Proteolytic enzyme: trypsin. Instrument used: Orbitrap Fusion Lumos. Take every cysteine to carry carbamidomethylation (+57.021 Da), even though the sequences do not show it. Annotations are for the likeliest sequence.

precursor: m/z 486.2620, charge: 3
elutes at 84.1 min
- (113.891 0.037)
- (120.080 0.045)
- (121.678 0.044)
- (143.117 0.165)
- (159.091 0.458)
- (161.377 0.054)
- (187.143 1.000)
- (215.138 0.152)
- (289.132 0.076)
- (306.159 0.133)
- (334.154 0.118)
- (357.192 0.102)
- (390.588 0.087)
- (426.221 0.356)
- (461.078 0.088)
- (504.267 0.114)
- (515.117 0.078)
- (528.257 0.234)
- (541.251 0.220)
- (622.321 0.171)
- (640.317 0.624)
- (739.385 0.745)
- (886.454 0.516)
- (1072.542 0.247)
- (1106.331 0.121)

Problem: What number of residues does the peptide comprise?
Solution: The peptide has 12 residues.

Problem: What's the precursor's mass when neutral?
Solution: With 1.00728 as the proton mass, (m/z − 1.00728) × 3 = 1455.764 Da.

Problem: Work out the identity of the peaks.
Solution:
426.221	y3
541.251	y4
640.317	y5
739.385	y6
886.454	y7
1072.542	y8
215.138	b2
528.257	y8-17^2
187.143	a2
306.159	WF-28 internal
334.154	WF internal
357.192	GIW internal
120.080	imm(F)
159.091	imm(W)

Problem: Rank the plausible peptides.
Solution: TLGIWFVVDHNR
Confidence in the match: almost certain, 99%